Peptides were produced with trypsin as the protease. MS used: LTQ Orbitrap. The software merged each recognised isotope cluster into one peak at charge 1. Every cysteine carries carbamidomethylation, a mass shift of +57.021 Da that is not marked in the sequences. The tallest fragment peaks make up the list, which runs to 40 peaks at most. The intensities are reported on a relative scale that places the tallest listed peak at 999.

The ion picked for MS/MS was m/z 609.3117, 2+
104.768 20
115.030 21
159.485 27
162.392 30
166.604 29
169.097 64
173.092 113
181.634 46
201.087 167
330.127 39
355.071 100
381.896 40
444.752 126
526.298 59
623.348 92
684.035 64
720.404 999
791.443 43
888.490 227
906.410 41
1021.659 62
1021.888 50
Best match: AEEPAPPPGPQK (99%)
Modifications: none | Matched intensity: 78% | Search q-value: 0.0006 | Protein's organism: Treponema denticola | Order taken from the database: A1-E2, P8-K12
Explained peaks: 526.298: y_5; 623.348: y_6; 720.404: y_7; 791.443: y_8; 888.490: y_9; 444.752: y_9^2; 201.087: b_2; 330.127: b_3; 173.092: a_2; 169.097: internal PA